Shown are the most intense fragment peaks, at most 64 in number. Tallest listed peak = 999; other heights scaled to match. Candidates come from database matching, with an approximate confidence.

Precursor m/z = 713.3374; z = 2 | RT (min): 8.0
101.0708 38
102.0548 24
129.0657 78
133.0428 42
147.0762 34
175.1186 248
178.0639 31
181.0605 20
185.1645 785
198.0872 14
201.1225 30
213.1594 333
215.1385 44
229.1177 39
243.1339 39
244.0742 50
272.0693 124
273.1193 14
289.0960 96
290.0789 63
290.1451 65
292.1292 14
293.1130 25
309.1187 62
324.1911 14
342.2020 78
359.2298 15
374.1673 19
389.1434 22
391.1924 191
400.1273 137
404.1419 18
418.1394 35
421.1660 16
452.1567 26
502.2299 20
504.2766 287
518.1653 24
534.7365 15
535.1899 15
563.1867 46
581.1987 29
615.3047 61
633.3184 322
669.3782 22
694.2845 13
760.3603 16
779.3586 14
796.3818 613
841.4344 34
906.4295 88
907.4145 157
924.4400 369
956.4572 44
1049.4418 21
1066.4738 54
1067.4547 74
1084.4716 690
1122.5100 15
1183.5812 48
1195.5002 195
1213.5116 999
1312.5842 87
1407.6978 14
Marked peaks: 175.1186 y1 | 290.1451 y2 | 391.1924 y3 | 504.2766 y4 | 633.3184 y5 | 796.3818 y6 | 924.4400 y7 | 1084.4716 y8 | 1213.5116 y9 | 1312.5842 y10 | 213.1594 b2 | 342.2020 b3 | 502.2299 b4 | 273.1193 y2-NH3 | 374.1673 y3-NH3 | 615.3047 y5-H2O | 779.3586 y6-NH3 | 906.4295 y7-H2O | 907.4145 y7-NH3 | 1195.5002 y9-H2O | 324.1911 b3-H2O | 185.1645 a2 | 201.1225 internal-VE-CO | 215.1385 internal-LT | 229.1177 internal-VE | 243.1339 internal-EL | 272.0693 internal-EC[+57.0215]-H2O | 289.0960 internal-C[+57.0215]Q | 290.0789 internal-EC[+57.0215] | 292.1292 internal-QY | 293.1130 internal-YE | 400.1273 internal-EC[+57.0215]Q-H2O | 418.1394 internal-EC[+57.0215]Q | 452.1567 internal-C[+57.0215]QY | 581.1987 internal-EC[+57.0215]QY | 101.0708 Q immonium | 102.0548 E immonium | 133.0428 C(cam) immonium
Candidate: LVEC[+57.0215]QYELTDR (prob. 0.99)
Modified residues: carbamidomethylation on C4 | Monoisotopic mass: 1424.6606 Da | Mass error: -0.2 ppm | Matched intensity: 89% | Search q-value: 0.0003 | Neutral mass: 1424.660 Da

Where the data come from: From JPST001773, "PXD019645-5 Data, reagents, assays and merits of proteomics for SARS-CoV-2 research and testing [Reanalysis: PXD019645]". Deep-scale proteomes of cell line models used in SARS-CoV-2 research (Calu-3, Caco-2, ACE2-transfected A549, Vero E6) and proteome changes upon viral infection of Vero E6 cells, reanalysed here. Digestion enzyme: trypsin. Data were collected on Orbitrap Fusion Lumos.